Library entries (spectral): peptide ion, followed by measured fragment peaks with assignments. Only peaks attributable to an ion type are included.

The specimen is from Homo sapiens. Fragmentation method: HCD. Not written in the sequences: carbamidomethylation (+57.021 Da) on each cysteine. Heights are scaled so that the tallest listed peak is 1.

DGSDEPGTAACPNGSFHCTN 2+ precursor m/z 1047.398
155.08:0.151[int PG] 173.06:0.089[b2+] 185.06:0.073[int SD-H2O] 203.07:0.035[int SD]
212.10:0.053[int PN] 238.12:0.211[int PGT-H2O] 242.08:0.182[b3-H2O+] 245.08:0.162[int DE]
256.13:0.202[int PGT] 260.09:0.154[b3+] 262.09:0.066[int CT] 269.12:0.040[int PNG]
285.13:0.057[int FH] 298.10:0.236[int HC] 332.11:0.048[int SDE] 357.10:0.154[b4-H2O+]
375.11:0.283[b4+] 394.14:0.150[y3+] 398.20:0.080[int PGTAA] 445.16:0.062[int FHC]
486.14:0.065[b5-H2O+] 504.16:0.065[b5+] 514.17:0.089[y4-NH3+] 531.20:0.373[y4+]
558.23:0.080[int PGTAAC] 640.28:0.179[int PNGSFH] 678.27:0.153[y5+] 741.26:0.062[b8-H2O+]
759.29:0.051[b8+] 765.29:0.060[y6+] 787.31:0.056[y15-NH3++] 795.82:0.396[y15++]
822.31:0.191[y7+] 830.31:0.073[b9+] 883.33:0.090[b10-H2O+] 936.36:0.064[y8+]
1016.39:0.213[y9-NH3+] 1033.41:1.000[y9+] 1061.39:0.062[b11+] 1176.42:0.169[y10-NH3+]
1193.44:0.274[y10+] 1264.48:0.264[y11+] 1335.53:0.189[y12+] 1476.54:0.055[y14-NH3+]
1573.62:0.091[y15-NH3+] 1590.63:0.395[y15+]
Estimated confidence: very high, 99%

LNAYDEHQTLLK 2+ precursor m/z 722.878
129.10:0.107[y1-H2O+] 130.09:0.089[y1-NH3+] 147.11:0.389[y1+] 211.11:0.073[b2-NH3+]
228.14:1.000[b2+] 260.20:0.155[y2+] 299.17:0.586[b3+] 573.80:0.132[y9++]
602.39:0.095[y5+] 609.31:0.569[y10++] 666.33:0.196[y11++] 714.37:0.336[p-NH3++]
739.46:0.166[y6+] 868.50:0.125[y7+] 983.52:0.460[y8+] 1072.50:0.109[b9+]
1146.59:0.668[y9+] 1217.61:0.335[y10+] 1298.65:0.387[b11+]
Estimated confidence: very high, 99%

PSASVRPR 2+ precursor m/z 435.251
112.09:0.106[imm R-NH3] 131.08:0.115[int SA-CO] 157.10:0.369[a2+] 157.11:0.074[y1-H2O+]
159.08:0.050[int SA] 167.08:0.145[b2-H2O+] 175.12:0.430[y1+] 185.09:0.393[b2+]
238.12:0.199[b3-H2O+] 255.14:0.105[y2-NH3+] 256.13:0.092[b3+] 272.17:0.442[y2+]
307.69:0.061[y5++] 325.15:0.082[b4-H2O+] 343.16:0.076[b4+] 343.21:0.276[y6++]
377.72:0.122[y7-H2O++] 386.72:0.408[y7++] 411.25:0.091[y3-NH3+] 426.25:0.769[p-H2O++]
426.74:1.000[p-NH3++] 428.27:0.073[y3+] 510.32:0.077[y4-NH3+] 527.34:0.112[y4+]
597.35:0.289[y5-NH3+] 598.34:0.266[b6+] 614.37:0.245[y5+] 668.38:0.492[y6-NH3+]
685.41:0.415[y6+] 695.38:0.135[b7+] 754.43:0.103[y7-H2O+] 755.42:0.863[y7-NH3+]
772.44:0.913[y7+]
Estimated confidence: very high, 99%

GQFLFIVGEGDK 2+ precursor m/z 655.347
101.07:0.080[imm Q] 102.06:0.069[imm E] 120.08:0.574[imm F] 129.10:0.222[y1-H2O+]
130.09:0.133[y1-NH3+] 147.11:0.238[y1+] 158.09:0.027[a2+] 169.06:0.321[b2-NH3+]
185.16:0.100[int IV-CO] 186.09:1.000[b2+] 187.07:0.026[int GE] 213.16:0.165[int IV]
233.17:0.179[int FL-CO] 261.16:0.174[int FL] 262.14:0.028[y2+] 286.14:0.017[int VGE]
316.13:0.031[b3-NH3+] 319.16:0.123[y3+] 333.16:0.415[b3+] 359.12:0.018[int GEGD]
360.23:0.086[int FIV] 408.23:0.063[int FLF] 418.24:0.023[a4+] 446.24:0.067[b4+]
448.21:0.062[y4+] 505.23:0.389[y5+] 593.30:0.019[b5+] 604.29:0.406[y6+]
717.38:0.304[y7+] 864.45:0.680[y8+] 977.53:0.269[y9+] 1124.59:0.268[y10+]
Estimated confidence: high, 90%

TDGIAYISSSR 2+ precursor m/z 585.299
136.08:0.048[imm Y] 143.12:0.091[int GI-CO] 171.11:0.038[int GI] 173.06:0.016[int DG]
175.12:0.071[y1+] 189.09:0.075[a2+] 201.12:0.024[int IS] 207.11:0.024[int AY-CO]
217.08:0.212[b2+] 235.11:0.030[int AY] 242.15:0.037[int GIA] 256.09:0.029[b3-H2O+]
274.10:0.474[b3+] 348.19:0.016[int IAY] 349.18:0.038[y3+] 357.18:0.024[int DGIA]
359.19:0.174[a4+] 369.18:0.022[b4-H2O+] 387.19:0.047[b4+] 419.19:0.024[y4-NH3+]
436.22:0.208[y4+] 440.22:0.047[b5-H2O+] 549.30:0.282[y5+] 576.29:0.018[p-H2O++]
593.30:0.014[a6+] 603.28:0.026[b6-H2O+] 621.29:0.015[b6+] 712.37:0.471[y6+]
765.39:0.022[y7-H2O+] 766.38:0.016[y7-NH3+] 783.40:1.000[y7+] 896.50:0.043[y8+]
953.51:0.225[y9+] 1068.54:0.034[y10+]
Estimated confidence: very high, 99%